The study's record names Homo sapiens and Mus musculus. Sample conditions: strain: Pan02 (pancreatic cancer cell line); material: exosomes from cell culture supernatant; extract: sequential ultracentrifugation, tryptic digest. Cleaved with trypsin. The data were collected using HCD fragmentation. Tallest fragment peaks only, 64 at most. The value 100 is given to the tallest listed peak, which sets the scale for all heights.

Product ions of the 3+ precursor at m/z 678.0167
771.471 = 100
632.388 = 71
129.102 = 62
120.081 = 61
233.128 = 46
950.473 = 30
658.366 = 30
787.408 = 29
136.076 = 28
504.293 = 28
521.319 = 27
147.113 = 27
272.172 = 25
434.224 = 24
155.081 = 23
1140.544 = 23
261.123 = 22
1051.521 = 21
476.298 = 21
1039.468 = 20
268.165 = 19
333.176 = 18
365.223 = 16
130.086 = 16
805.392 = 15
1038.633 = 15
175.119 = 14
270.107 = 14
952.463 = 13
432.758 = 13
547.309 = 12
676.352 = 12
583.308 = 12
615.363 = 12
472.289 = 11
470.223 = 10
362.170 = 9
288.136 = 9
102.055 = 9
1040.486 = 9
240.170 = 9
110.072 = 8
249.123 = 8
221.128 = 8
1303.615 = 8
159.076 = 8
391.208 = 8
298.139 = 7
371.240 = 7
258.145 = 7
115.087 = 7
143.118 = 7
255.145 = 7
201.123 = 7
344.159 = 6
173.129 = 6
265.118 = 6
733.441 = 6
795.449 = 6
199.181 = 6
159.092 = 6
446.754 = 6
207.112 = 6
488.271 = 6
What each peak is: [(102.055, "immonium E"), (120.081, "immonium F"), (129.102, "y1-H2O"), (130.086, "y1-NH3"), (136.076, "immonium Y"), (147.113, "y1"), (258.145, "y2-H2O"), (333.176, "y3"), (344.159, "internal PYT-H2O"), (362.170, "internal PYT"), (365.223, "b6 2+"), (391.208, "b3"), (434.224, "y4"), (446.754, "b7 2+"), (476.298, "a4"), (488.271, "b8-H2O 2+"), (504.293, "b4"), (547.309, "y5"), (615.363, "b5-NH3"), (632.388, "b5"), (676.352, "y6"), (805.392, "y7"), (952.463, "y8"), (1140.544, "y10"), (1303.615, "y11")]
Candidate: RFSLKPYTSFEELTGEK
Conf.: 0.99
Mods: none; Molecular formula: C93H142N22O29; Theoretical neutral mass: 2031.0313 Da; Explained intensity: 45%; Bonds covered: 12 of 16; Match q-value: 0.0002; Source protein: Prostaglandin G/H synthase 2 (Ptgs2, Q05769); Residues: 455-471